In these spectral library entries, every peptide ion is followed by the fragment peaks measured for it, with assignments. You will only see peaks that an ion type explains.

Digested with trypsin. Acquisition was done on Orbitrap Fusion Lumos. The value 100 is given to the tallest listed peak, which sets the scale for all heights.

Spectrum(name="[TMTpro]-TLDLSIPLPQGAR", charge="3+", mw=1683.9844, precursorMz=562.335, x=[947.573, 938.541, 929.568, 851.503, 834.488, 816.477, 806.495, 747.456, 738.424, 721.399, 719.460, 641.373, 634.372, 528.287, 519.345, 511.261, 501.337, 431.236, 417.747, 406.262, 354.176, 321.190, 305.214, 303.178, 264.648, 226.118, 211.144, 183.149, 175.119], intensity=[2, 2, 3, 2, 27, 46, 2, 15, 100, 5, 2, 5, 49, 49, 10, 9, 2, 4, 3, 9, 2, 2, 4, 3, 11, 4, 5, 12, 2], ion=["b6", "y9", "b6-H2O", "y8", "b5", "b5-H2O", "a5", "b4", "y7", "y7-NH3", "a4", "y6", "b3", "y5", "b2", "y5-NH3", "b2-H2O", "y4", "y8-NH3²⁺", "b1", "int(PQGA)", "y6²⁺", "cleaved tag", "y3", "y5²⁺", "int(PQ)", "int(IP)", "int(IP-CO)", "y1"])
Certainty: confident, 99%